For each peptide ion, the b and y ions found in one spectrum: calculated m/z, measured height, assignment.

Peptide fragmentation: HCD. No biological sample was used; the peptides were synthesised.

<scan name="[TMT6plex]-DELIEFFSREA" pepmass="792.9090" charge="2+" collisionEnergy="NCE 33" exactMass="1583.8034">
<MZ>219.098 345.197 375.199 462.231 474.240 587.324 609.299 683.864 700.408 748.385 756.367 829.450 885.410 976.519 998.494 1111.578 1123.587 1210.619 1240.621</MZ>
<RelativeIntensity>4 50 9 12 60 61 9 46 51 25 50 100 27 45 26 25 14 7 31</RelativeIntensity>
<assignment>"y(2)" "b(1)" "y(3)" "y(4)" "b(2)" "b(3)" "y(5)" "b(9)++" "b(4)" "b(10)++" "y(6)" "b(5)" "y(7)" "b(6)" "y(8)" "y(9)" "b(7)" "b(8)" "y(10)"</assignment>
</scan>

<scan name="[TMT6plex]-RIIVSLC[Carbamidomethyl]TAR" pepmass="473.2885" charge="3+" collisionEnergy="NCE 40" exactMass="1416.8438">
<MZ>175.119 193.639 246.156 250.181 254.121 306.723 347.204 356.258 386.271 399.774 456.316 499.355 507.234 536.331 586.855 612.439 620.318 622.373 707.350 711.508 798.540 806.419 911.624 919.503 1032.587 1071.655</MZ>
<RelativeIntensity>100 60 17 18 4 20 26 16 27 65 39 9 77 20 8 10 33 8 89 5 22 36 10 16 13 4</RelativeIntensity>
<assignment>"y(1)" "b(1)++" "y(2)" "b(2)++" "y(4)++" "b(3)++" "y(3)" "b(4)++" "b(1)" "b(5)++" "b(6)++" "b(2)" "y(4)" "b(7)++" "b(8)++" "b(3)" "y(5)" "b(9)++" "y(6)" "b(4)" "b(5)" "y(7)" "b(6)" "y(8)" "y(9)" "b(7)"</assignment>
</scan>

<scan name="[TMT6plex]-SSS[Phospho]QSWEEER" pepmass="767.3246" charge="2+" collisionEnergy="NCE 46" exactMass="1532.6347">
<MZ>175.119 304.162 317.202 404.234 433.204 562.247 748.326 835.358</MZ>
<RelativeIntensity>100 54 39 16 15 5 4 3</RelativeIntensity>
<assignment>"y(1)" "y(2)" "b(1)" "b(2)" "y(3)" "y(4)" "y(5)" "y(6)"</assignment>
</scan>

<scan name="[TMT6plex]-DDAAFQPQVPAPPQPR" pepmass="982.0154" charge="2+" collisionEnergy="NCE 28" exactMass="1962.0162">
<MZ>460.224 531.261 594.336 602.298 749.367 762.426 877.425 1086.605 1201.605</MZ>
<RelativeIntensity>60 20 40 40 40 80 100 80 40</RelativeIntensity>
<assignment>"b(2)" "b(3)" "y(5)" "b(4)" "b(5)" "y(7)" "b(6)" "y(10)" "b(9)"</assignment>
</scan>

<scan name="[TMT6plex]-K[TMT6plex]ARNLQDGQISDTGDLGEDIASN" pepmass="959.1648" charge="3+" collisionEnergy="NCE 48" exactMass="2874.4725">
<MZ>133.061 220.093 291.130 294.218 329.736 407.787 464.808 521.350 585.380 587.428 642.893 658.465 671.404 735.433 791.975 814.566 835.491 893.005 928.609 972.039 1029.553 1041.693 1284.779 1341.800 1469.859</MZ>
<RelativeIntensity>86 36 5 2 2 10 11 11 17 16 100 4 35 60 5 2 3 18 2 2 9 3 10 2 1</RelativeIntensity>
<assignment>"y(1)" "y(2)" "y(3)" "b(1)++" "b(2)++" "b(3)++" "b(4)++" "b(5)++" "b(6)++" "b(1)" "b(7)++" "b(2)" "b(8)++" "b(9)++" "b(10)++" "b(3)" "b(11)++" "b(12)++" "b(4)" "b(14)++" "b(15)++" "b(5)" "b(7)" "b(8)" "b(9)"</assignment>
</scan>

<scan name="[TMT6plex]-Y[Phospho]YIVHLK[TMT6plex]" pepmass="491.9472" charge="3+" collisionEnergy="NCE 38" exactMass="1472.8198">
<MZ>313.713 363.247 376.276 473.200 489.360 493.241 626.419 636.263 725.487 749.347 848.416</MZ>
<RelativeIntensity>43 3 71 23 100 9 32 55 4 63 41</RelativeIntensity>
<assignment>"y(3)++" "y(4)++" "y(1)" "b(1)" "y(2)" "b(5)++" "y(3)" "b(2)" "y(4)" "b(3)" "b(4)"</assignment>
</scan>

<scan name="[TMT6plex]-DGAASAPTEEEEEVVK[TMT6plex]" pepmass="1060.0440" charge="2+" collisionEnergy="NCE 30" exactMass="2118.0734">
<MZ>345.197 376.276 402.219 473.256 475.344 544.293 574.413 631.325 702.362 703.455 709.367 744.885 799.415 832.498 900.462 961.540 1029.505 1090.583 1158.548 1219.625 1287.590 1320.673 1416.633 1417.726 1488.763 1545.675 1575.795 1644.744 1646.832 1717.869 1743.812 1774.891</MZ>
<RelativeIntensity>43 96 14 42 51 48 29 64 100 13 4 1 2 15 6 12 15 12 8 4 6 3 6 47 10 10 10 8 6 1 9 6</RelativeIntensity>
<assignment>"b(1)" "y(1)" "b(2)" "b(3)" "y(2)" "b(4)" "y(3)" "b(5)" "b(6)" "y(4)" "y(10)++" "y(11)++" "b(7)" "y(5)" "b(8)" "y(6)" "b(9)" "y(7)" "b(10)" "y(8)" "b(11)" "y(9)" "b(12)" "y(10)" "y(11)" "b(13)" "y(12)" "b(14)" "y(13)" "y(14)" "b(15)" "y(15)"</assignment>
</scan>

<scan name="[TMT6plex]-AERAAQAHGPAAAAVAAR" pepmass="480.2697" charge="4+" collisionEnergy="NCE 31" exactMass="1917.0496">
<MZ>175.119 208.634 246.156 279.672 293.679 301.207 317.193 355.531 374.539 397.551 399.235 406.890 416.262 421.230 427.746 428.746 430.569 444.909 454.248 464.264 477.927 487.299 501.606 532.794 534.628 558.336 561.304 609.831 629.373 645.349 666.860 680.868 700.410 716.386 751.905 797.463 854.484 856.484 927.521</MZ>
<RelativeIntensity>12 3 4 1 2 1 25 21 52 12 12 18 33 22 1 6 86 8 50 24 25 50 9 43 1 47 100 2 45 16 4 14 27 9 7 10 6 1 6</RelativeIntensity>
<assignment>"y(1)" "y(4)++" "y(2)" "y(6)++" "b(3)++" "b(1)" "y(3)" "b(8)+++" "b(9)+++" "y(13)+++" "y(9)++" "b(10)+++" "y(4)" "y(14)+++" "y(10)++" "b(6)++" "b(11)+++" "y(15)+++" "b(12)+++" "b(7)++" "b(13)+++" "y(5)" "b(14)+++" "b(8)++" "b(15)+++" "y(6)" "b(9)++" "b(10)++" "y(7)" "b(11)++" "y(15)++" "b(12)++" "y(8)" "b(13)++" "b(14)++" "y(9)" "y(10)" "b(6)" "b(7)"</assignment>
</scan>

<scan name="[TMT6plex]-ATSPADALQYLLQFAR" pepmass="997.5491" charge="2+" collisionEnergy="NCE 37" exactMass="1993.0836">
<MZ>175.119 246.156 301.207 393.224 402.255 489.287 521.283 634.367 657.377 747.451 753.409 772.404 843.441 910.515 956.525 1038.573 1084.584 1151.657 1222.694 1247.647 1337.721 1360.731 1408.758 1473.815 1505.811 1592.843 1601.874 1693.891 1748.942 1819.979</MZ>
<RelativeIntensity>32 7 68 11 63 69 11 13 12 12 2 83 47 18 30 17 29 14 100 16 15 10 8 6 62 25 2 24 2 5</RelativeIntensity>
<assignment>"y(1)" "y(2)" "b(1)" "y(3)" "b(2)" "b(3)" "y(4)" "y(5)" "b(5)" "y(6)" "y(13)++" "b(6)" "b(7)" "y(7)" "b(8)" "y(8)" "b(9)" "y(9)" "y(10)" "b(10)" "y(11)" "b(11)" "y(12)" "b(12)" "y(13)" "y(14)" "b(13)" "y(15)" "b(14)" "b(15)"</assignment>
</scan>

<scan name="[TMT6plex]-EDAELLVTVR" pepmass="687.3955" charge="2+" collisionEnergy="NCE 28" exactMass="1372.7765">
<MZ>175.119 274.187 359.213 375.235 474.240 545.277 674.319 700.472 787.404 900.551 999.556 1015.578 1100.604 1199.672</MZ>
<RelativeIntensity>100 7 26 7 64 10 39 18 34 52 25 13 8 24</RelativeIntensity>
<assignment>"y(1)" "y(2)" "b(1)" "y(3)" "b(2)" "b(3)" "b(4)" "y(6)" "b(5)" "y(8)" "b(7)" "y(9)" "b(8)" "b(9)"</assignment>
</scan>

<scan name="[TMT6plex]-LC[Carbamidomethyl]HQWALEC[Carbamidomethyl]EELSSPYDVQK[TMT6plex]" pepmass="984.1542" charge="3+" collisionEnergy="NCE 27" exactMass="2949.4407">
<MZ>343.254 376.276 384.705 477.745 489.777 503.285 504.334 513.263 533.293 603.403 634.326 640.344 714.342 718.430 768.402 778.863 843.384 881.493 899.926 943.442 954.482 978.546 986.958 1025.519 1065.578 1138.603 1152.610 1174.530 1265.694 1267.646 1523.779</MZ>
<RelativeIntensity>3 18 5 6 31 3 21 25 8 16 26 7 15 12 11 27 100 7 60 24 10 83 7 12 32 9 32 5 9 11 3</RelativeIntensity>
<assignment>"b(1)" "y(1)" "b(4)++" "b(5)++" "y(6)++" "b(2)" "y(2)" "b(6)++" "y(7)++" "y(3)" "b(8)++" "b(3)" "b(9)++" "y(4)" "b(4)" "b(10)++" "b(11)++" "y(5)" "b(12)++" "b(13)++" "b(5)" "y(6)" "b(14)++" "b(6)" "y(7)" "b(7)" "y(8)" "b(17)++" "y(9)" "b(8)" "y(11)"</assignment>
</scan>

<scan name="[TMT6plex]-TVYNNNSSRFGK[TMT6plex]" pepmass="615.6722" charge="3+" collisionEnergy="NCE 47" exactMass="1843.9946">
<MZ>331.218 368.737 376.276 430.286 433.297 455.769 512.790 569.812 580.366 593.350 626.833 633.325 707.393 735.370 757.899 821.435 935.478 1109.542 1138.617 1252.660 1415.723</MZ>
<RelativeIntensity>100 2 28 99 82 4 2 4 63 44 2 3 32 2 4 14 4 3 2 4 3</RelativeIntensity>
<assignment>"b(1)" "y(4)++" "y(1)" "b(2)" "y(2)" "y(6)++" "y(7)++" "y(8)++" "y(3)" "b(3)" "y(9)++" "b(9)++" "b(4)" "b(11)++" "y(11)++" "b(5)" "b(6)" "b(8)" "y(8)" "y(9)" "y(10)"</assignment>
</scan>

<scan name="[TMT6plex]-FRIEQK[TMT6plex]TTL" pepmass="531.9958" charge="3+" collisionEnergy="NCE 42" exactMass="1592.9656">
<MZ>132.102 233.150 267.173 334.197 377.239 388.237 452.266 531.324 533.340 609.374 691.455 775.466 819.514 903.525 948.556 1061.640</MZ>
<RelativeIntensity>57 90 100 7 74 81 26 10 62 31 29 31 19 40 17 12</RelativeIntensity>
<assignment>"y(1)" "y(2)" "b(2)++" "y(3)" "b(1)" "b(4)++" "b(5)++" "y(7)++" "b(2)" "y(8)++" "y(4)" "b(4)" "y(5)" "b(5)" "y(6)" "y(7)"</assignment>
</scan>

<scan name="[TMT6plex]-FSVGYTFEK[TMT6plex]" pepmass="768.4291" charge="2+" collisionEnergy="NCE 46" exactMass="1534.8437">
<MZ>376.276 377.239 464.271 505.318 563.339 620.361 652.387 753.434 783.424 884.472 916.498 973.519 1031.540 1159.620</MZ>
<RelativeIntensity>40 85 100 18 26 50 13 8 16 6 2 6 1 1</RelativeIntensity>
<assignment>"y(1)" "b(1)" "b(2)" "y(2)" "b(3)" "b(4)" "y(3)" "y(4)" "b(5)" "b(6)" "y(5)" "y(6)" "b(7)" "y(8)"</assignment>
</scan>